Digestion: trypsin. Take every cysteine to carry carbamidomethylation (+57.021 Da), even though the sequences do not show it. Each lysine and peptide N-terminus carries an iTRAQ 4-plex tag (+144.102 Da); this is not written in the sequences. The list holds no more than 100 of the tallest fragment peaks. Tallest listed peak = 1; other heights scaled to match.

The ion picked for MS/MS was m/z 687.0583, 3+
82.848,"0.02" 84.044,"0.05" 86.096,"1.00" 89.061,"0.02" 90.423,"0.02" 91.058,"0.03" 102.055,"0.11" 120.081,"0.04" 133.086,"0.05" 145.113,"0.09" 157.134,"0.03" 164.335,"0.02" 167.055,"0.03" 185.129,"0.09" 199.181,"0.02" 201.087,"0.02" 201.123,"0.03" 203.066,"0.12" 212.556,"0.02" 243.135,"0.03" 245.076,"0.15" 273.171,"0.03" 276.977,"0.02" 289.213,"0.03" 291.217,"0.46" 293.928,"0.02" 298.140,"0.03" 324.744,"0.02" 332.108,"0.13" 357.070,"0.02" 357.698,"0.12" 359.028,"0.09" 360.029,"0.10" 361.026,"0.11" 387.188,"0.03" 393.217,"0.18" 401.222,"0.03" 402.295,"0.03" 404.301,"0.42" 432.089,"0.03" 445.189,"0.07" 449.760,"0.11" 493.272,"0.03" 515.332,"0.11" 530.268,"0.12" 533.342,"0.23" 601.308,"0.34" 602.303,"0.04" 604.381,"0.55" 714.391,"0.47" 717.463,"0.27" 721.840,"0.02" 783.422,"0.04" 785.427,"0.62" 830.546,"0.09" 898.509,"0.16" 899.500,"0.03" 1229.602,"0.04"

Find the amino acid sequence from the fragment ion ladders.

Charge 3+ and m/z 687.0583 put the neutral mass of the precursor at 2058.153 Da.

y ions, from the C-terminus, starting at water plus a proton (19.018):
y1 291.217: +272.199 = K(+144.10)
y2 404.301: +113.084 = L/I
y3 533.342: +129.041 = E
y4 604.381: +71.039 = A
y5 717.463: +113.082 = L/I
y6 830.546: +113.083 = L/I
Mass difference, last y ion to MH+: 1228.61 = a gap, left open

b ions: N-terminus first, starting mass one proton (1.007):
b1 273.171: +272.164 = Q with the terminal +144.10
b2 401.222: +128.051 = Q
b3 530.268: +129.046 = E
b4 601.308: +71.040 = A
b5 714.391: +113.083 = L/I
b6 785.427: +71.036 = A
b7 898.509: +113.082 = L/I
b ion 1229.602: +331.093 = a gap, left open

These singly charged ions give only part of the sequence: QQEALAL[gap 331.093]LLAELK. Each L may be isoleucine.

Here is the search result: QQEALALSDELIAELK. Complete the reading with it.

331.093 Da is SDE, whose residues add up to 331.102.
Whole peptide: calculated 2058.145 Da, measured 2058.153.

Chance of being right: 0.99
Labelled peaks: imm(E-H2O) (84.044) | imm(L/I) (86.096) | imm(E) (102.055) | int(AL-CO) (157.134) | int(AL) (185.129) | int(EA) (201.087) | int(LS) (201.123) | int(SD) (203.066) | int(EL) (243.135) | int(DE) (245.076) | b1 (273.171) | y1 (291.217) | int(SDE) (332.108) | int(ALSD) (387.188) | b2 (401.222) | y2 (404.301) | y3-H2O (515.332) | b3 (530.268) | y3 (533.342) | b4 (601.308) | y4 (604.381) | b5 (714.391) | y5 (717.463) | b6 (785.427) | y6 (830.546) | b7 (898.509) | b10 (1229.602)